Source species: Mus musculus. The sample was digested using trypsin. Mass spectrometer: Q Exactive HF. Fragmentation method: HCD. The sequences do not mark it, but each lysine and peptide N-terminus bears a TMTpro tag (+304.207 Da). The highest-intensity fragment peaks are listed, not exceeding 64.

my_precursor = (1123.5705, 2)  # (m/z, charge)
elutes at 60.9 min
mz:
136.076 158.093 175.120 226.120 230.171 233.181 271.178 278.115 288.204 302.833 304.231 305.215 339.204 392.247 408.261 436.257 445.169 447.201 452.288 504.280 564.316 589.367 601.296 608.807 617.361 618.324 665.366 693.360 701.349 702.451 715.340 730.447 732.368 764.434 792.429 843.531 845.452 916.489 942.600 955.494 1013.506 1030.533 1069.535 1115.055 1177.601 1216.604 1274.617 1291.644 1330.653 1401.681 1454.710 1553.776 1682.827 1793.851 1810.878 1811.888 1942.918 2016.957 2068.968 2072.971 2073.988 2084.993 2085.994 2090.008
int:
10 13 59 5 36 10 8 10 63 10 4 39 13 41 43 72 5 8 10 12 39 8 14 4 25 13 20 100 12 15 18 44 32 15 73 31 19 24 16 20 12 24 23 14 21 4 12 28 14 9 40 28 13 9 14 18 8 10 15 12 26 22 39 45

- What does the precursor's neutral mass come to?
  That works out to 2245.126 Da: (m/z − 1.00728) × 2.

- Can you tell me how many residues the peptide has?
  The peptide has 16 residues.

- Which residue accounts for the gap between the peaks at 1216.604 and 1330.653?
  Gap 114.049: asparagine (N), residue mass 114.043.

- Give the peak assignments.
  693.360	b3
792.429	b4
436.257	b1
288.204	y2
175.120	y1
408.261	a1
1454.710	y12
564.316	b2
305.215	tag ion
732.368	y6
1553.776	y13
1291.644	y11
1030.533	y9
916.489	y8
1069.535	b6
1177.601	y10
955.494	b5
665.366	a3
845.452	y7
1811.888	b13-H2O
715.340	y6-NH3
764.434	a4
1115.055	prec-NH3²⁺
601.296	y5-NH3
1330.653	b8
1810.878	y15
158.093	y1-NH3
1682.827	y14
618.324	y5
504.280	y4
1274.617	y11-NH3
1013.506	y9-NH3
136.076	imm(Y)
278.115	int. YN
1401.681	b9
1793.851	y15-NH3
271.178	y2-NH3
447.201	int. NFNA
445.169	int. NNSE
1216.604	b7

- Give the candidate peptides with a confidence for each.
  - MQEVYNFNAINNSEIR: 0.99